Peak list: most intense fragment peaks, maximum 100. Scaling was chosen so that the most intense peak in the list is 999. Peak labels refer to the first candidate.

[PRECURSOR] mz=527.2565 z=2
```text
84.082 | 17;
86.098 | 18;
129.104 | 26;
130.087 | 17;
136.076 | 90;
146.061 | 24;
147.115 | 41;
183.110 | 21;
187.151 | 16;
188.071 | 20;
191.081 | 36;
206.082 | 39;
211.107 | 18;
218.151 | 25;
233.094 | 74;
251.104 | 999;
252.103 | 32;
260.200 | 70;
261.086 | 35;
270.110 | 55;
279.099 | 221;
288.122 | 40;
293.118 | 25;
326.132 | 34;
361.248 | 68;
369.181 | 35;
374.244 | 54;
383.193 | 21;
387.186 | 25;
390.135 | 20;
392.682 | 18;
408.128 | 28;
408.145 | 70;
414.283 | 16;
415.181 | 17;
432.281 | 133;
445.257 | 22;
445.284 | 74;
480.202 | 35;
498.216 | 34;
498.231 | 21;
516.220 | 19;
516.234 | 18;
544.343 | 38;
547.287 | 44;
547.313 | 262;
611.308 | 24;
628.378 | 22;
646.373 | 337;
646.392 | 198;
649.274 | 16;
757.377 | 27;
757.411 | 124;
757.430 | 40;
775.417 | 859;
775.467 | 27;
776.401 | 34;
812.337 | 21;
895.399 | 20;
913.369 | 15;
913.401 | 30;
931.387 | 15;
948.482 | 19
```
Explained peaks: y1 = 147.115 | y2 = 260.200 | y3 = 361.248 | y4 = 432.281 | y5 = 547.313 | y6 = 646.373 | y7 = 775.417 | b2 = 279.099 | b3 = 408.145 | y1-H2O = 129.104 | y1-NH3 = 130.087 | y6-H2O = 628.378 | y7-H2O = 757.411 | b2-H2O = 261.086 | b3-H2O = 390.135 | a2 = 251.104 | int(DAT-H2O) = 270.110 | int(DAT) = 288.122 | int(YE) = 293.118 | Imm-K-NH3 = 84.082 | Imm-L/I = 86.098 | Imm-Y = 136.076
Peptide matches:
1. DYEVDATLK, 99%
Modifications: none
Molecular formula: C46H72N10O18
Mass error: -3.9 ppm
Matched intensity: 73%
Bonds covered: 7 of 8
Stretches of unproven order: D1-Y2

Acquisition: Sampled organism(s): Homo sapiens. The sample was digested using trypsin. Acquisition instrument: TripleTOF 5600.